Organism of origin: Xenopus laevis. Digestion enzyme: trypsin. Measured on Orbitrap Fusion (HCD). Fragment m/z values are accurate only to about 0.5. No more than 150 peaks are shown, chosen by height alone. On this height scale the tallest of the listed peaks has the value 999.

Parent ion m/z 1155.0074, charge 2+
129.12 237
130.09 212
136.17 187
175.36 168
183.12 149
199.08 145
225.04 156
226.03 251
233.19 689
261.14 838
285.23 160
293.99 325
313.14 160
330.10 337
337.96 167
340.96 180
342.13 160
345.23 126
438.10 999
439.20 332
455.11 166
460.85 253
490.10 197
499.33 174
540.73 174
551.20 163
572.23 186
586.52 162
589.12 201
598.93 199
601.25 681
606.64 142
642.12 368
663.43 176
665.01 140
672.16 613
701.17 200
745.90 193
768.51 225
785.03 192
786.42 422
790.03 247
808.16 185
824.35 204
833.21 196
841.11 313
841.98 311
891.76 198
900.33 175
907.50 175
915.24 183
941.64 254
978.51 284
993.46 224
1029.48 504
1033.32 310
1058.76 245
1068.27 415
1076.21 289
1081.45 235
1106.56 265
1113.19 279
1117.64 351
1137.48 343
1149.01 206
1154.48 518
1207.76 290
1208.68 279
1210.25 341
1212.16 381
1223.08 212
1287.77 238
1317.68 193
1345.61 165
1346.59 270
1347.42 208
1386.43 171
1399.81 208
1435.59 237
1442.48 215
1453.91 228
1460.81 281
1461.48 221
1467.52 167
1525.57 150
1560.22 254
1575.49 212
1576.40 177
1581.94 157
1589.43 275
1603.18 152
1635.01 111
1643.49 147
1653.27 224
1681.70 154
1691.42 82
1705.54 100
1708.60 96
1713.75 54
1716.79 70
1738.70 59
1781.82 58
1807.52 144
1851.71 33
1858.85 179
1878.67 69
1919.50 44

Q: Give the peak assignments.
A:
mz,ion
293.99,y2
438.10,y4
601.25,y5
672.16,y6
1029.48,y9
1346.59,y12
1460.81,y13
1575.49,y14
1878.67,y17
1081.45,y20++
261.14,b2
1708.60,b16
129.12,y1-H2O
1442.48,y13-H2O
233.19,a2
136.17,immonium Y
439.20,y4 13C
1347.42,y12 13C
1576.40,y14 13C

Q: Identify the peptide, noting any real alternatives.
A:
1) FILGSSEDNSDDDELAYGSFK (confidence 0.99)

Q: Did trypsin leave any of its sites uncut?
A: No missed sites.